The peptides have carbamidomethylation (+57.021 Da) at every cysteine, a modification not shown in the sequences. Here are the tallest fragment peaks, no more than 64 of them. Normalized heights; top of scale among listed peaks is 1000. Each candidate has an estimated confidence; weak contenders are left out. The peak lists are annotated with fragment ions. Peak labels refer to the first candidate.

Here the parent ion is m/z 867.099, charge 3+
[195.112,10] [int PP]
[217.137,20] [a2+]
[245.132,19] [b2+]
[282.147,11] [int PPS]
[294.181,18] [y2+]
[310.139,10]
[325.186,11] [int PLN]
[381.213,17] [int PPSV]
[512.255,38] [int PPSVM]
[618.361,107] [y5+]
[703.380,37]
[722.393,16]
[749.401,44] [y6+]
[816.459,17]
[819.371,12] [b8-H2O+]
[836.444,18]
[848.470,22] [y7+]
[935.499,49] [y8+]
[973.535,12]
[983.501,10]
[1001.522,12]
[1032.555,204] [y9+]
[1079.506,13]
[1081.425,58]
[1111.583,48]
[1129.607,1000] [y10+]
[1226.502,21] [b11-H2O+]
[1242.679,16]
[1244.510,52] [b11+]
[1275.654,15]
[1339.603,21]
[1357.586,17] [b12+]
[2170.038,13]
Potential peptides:
- IMFSDGSVEDYLLPPSVMPLNFK [strong]
Modifications: none; Calculated mass: 2598.2750 Da; Intensity explained: 84%; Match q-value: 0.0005; Source protein: Trans-1,2-dihydrobenzene-1,2-diol dehydrogenase (NEMVEDRAFT_v1g172894, A7SPL2); Position in protein: 266-288; Protein's organism: Nematostella vectensis; Precursor neutral mass: 2598.275 Da

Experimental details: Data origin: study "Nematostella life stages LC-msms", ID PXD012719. Species of origin: Nematostella vectensis. The proteins were cleaved with trypsin. Mass spectrometer used: Q Exactive. Charge deconvolution was applied to those fragments whose charge was readable.